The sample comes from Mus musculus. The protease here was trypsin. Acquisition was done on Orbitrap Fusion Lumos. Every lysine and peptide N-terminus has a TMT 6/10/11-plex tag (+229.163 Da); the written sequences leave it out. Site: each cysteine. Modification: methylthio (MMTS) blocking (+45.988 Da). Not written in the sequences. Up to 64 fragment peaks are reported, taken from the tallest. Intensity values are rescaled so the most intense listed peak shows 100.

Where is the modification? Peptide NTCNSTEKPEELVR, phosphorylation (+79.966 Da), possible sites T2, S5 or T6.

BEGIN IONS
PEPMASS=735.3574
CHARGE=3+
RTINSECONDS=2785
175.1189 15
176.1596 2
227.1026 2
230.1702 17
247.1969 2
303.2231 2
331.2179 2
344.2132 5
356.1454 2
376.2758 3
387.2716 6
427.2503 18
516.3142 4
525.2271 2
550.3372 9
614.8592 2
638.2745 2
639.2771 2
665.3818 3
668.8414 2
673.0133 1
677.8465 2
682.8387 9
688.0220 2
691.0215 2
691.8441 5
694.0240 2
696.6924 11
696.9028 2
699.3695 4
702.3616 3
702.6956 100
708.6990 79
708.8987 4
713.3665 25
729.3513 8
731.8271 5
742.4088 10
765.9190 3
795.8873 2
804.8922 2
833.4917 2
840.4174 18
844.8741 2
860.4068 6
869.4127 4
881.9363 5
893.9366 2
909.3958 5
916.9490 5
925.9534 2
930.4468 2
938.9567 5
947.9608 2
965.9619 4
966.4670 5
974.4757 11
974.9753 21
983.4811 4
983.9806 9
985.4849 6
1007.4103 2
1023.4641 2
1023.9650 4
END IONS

The answer is T2, corresponding to NT[+79.9663]CNSTEKPEELVR. What is seen for y10++ at 708.8987, y11++ at 765.9190 and y12++ at 840.4174 fits T2 and does not fit S5. On the basis of y10++ at 708.8987, y11++ at 765.9190 and y12++ at 840.4174, the site that fits is T2, not T6.

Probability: 99%
Labelled peaks:
  175.1189 y1
  387.2716 y3
  516.3142 y4
  742.4088 y6
  550.3372 y7++
  614.8592 y8++
  665.3818 y9++
  708.8987 y10++
  765.9190 y11++
  840.4174 y12++
  344.2132 b1
  525.2271 b2
  731.8271 b8++
  844.8741 b10++
  909.3958 b11++
  881.9363 y13-H3PO4++
  427.2503 b2-H3PO4
  1007.4103 b7-H3PO4
  682.8387 b8-H3PO4++
  795.8873 b10-H3PO4++
  860.4068 b11-H3PO4++
  916.9490 b12-H3PO4++
  702.6956 precursor-H3PO4+++
  729.3513 precursor-H2O+++
  227.1026 int(PE)
  356.1454 int(PEE)
  230.1702 intact tag